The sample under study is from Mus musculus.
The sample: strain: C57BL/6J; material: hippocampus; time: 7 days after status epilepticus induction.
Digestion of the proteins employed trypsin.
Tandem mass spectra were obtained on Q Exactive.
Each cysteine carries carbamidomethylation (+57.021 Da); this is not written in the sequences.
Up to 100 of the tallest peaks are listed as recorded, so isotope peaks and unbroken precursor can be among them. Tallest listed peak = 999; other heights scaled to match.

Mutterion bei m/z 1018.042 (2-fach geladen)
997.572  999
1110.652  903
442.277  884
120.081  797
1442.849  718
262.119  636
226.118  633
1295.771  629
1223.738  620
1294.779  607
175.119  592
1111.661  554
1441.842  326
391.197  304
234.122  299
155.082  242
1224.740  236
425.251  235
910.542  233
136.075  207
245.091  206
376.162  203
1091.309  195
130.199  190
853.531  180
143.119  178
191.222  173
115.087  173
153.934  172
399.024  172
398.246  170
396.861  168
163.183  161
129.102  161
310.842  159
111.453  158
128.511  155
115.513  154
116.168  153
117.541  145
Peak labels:
175.119 → y1
442.277 → y4
853.531 → y8
910.542 → y9
997.572 → y10
1110.652 → y11
1223.738 → y12
1294.779 → y13
1441.842 → y14
262.119 → b2
376.162 → b3
425.251 → y4-NH3
245.091 → b2-NH3
234.122 → a2
120.081 → imm(F)
1111.661 → y11 isotope
1224.740 → y12 isotope
1295.771 → y13 isotope
Proposed sequence: NFNSMFAIISGLNLAPVAR (almost certain)
PTMs: none
Bond coverage: 11 of 18